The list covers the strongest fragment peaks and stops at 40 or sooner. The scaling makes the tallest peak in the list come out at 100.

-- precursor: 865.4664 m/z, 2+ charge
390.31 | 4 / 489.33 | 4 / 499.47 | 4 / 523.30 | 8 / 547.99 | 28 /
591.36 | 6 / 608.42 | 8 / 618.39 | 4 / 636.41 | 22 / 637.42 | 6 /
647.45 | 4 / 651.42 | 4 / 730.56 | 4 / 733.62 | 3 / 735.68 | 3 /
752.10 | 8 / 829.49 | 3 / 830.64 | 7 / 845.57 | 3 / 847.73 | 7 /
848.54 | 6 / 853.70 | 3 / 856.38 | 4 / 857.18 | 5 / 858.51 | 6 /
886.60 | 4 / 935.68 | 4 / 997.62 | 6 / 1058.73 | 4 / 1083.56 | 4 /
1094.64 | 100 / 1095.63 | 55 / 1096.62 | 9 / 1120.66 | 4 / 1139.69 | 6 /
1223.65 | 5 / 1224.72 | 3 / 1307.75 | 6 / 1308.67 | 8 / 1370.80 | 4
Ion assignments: 647.45 y6; 997.62 y10; 499.47 y10++; 1094.64 y11 +P; 547.99 y11++; 1370.80 y13 +FE; 636.41 b5; 830.64 b7 +PP; 1083.56 b10 +PGV; 618.39 b5-H2O; 608.42 a5; 637.42 b5 isotope; 1095.63 y11 isotope
ID: IFVFEPPPGVSANLSR - 0.99
Molecular formula: C81H124N20O22
Theoretical neutral mass: 1728.9199 Da
Error: -1.0 ppm
Bond coverage: 5 of 15
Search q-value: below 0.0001

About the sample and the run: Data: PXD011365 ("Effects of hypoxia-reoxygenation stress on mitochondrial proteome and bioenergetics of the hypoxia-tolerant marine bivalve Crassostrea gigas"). The specimen is from Magallana gigas. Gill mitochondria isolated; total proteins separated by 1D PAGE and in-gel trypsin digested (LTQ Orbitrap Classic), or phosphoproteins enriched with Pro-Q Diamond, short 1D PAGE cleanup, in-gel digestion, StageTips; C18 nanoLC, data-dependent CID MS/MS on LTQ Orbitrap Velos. Experimental condition: material: gill mitochondria; extract: phosphoprotein-enriched mitochondrial proteins. The digest was prepared with trypsin. MS2 resolution: low (0.5 m/z tolerance).